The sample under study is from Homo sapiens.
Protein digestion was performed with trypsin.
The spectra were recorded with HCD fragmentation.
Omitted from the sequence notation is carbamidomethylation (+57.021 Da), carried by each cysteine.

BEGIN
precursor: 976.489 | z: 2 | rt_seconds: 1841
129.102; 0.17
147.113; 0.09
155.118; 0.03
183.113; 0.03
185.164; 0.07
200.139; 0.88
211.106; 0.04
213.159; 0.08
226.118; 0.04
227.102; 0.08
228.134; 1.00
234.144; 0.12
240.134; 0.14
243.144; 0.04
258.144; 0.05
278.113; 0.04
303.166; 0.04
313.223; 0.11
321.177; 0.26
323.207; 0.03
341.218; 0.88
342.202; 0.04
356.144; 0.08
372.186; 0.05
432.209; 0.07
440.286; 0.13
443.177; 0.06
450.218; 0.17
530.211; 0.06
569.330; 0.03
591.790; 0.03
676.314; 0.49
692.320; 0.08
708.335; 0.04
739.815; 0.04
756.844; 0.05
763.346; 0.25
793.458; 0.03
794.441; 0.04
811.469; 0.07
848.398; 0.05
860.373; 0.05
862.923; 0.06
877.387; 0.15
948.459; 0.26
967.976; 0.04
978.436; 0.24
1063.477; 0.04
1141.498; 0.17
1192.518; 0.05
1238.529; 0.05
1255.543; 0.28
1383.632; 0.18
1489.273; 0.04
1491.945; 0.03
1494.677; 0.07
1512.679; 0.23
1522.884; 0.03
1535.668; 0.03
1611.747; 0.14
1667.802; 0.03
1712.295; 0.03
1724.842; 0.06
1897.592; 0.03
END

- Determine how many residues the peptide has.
  Length: 17 residues.

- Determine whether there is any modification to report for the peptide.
  No, nothing to report.

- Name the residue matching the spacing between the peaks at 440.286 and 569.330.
  Difference 129.044, in line with glutamate (E) (residue mass 129.043).

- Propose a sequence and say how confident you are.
  NILVEKNYTNSPEESSK
Confidence in the match: 0.99
Alternatives: n/a

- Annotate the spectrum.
  - b2, 228.134
- b3, 341.218
- a2, 200.139
- y6, 676.314
- y11, 1255.543
- y3, 321.177
- y7, 763.346
- y9, 978.436
- y13, 1512.679
- y12, 1383.632
- y1-H2O, 129.102
- y10, 1141.498
- y4, 450.218
- y8, 877.387
- int. EK-H2O, 240.134
- y14, 1611.747
- b4, 440.286
- y2, 234.144
- a3, 313.223
- y1, 147.113
- y12²⁺, 692.320
- int. PEE, 356.144
- int. LV, 213.159
- int. PE, 227.102
- y4-H2O, 432.209
- y13-H2O, 1494.677
- int. LV-CO, 185.164
- b7, 811.469
- int. SPEE, 443.177
- y15, 1724.842
- y15²⁺, 862.923
- int. PEESS, 530.211
- int. EK, 258.144
- y13²⁺, 756.844
- int. EKN, 372.186
- int. NY, 278.113
- y3-H2O, 303.166
- precursor-NH3²⁺, 967.976
- int. KN, 243.144
- b2-NH3, 211.106
- int. LVE, 342.202
- b7-NH3, 794.441
- b3-H2O, 323.207
- b7-H2O, 793.458
- b5, 569.330

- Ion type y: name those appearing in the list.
  y1, y2, y3, y4, y6, y7, y8, y9, y10, y11, y12, y13, y14 and y15.

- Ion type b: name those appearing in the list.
  b2, b3, b4, b5 and b7.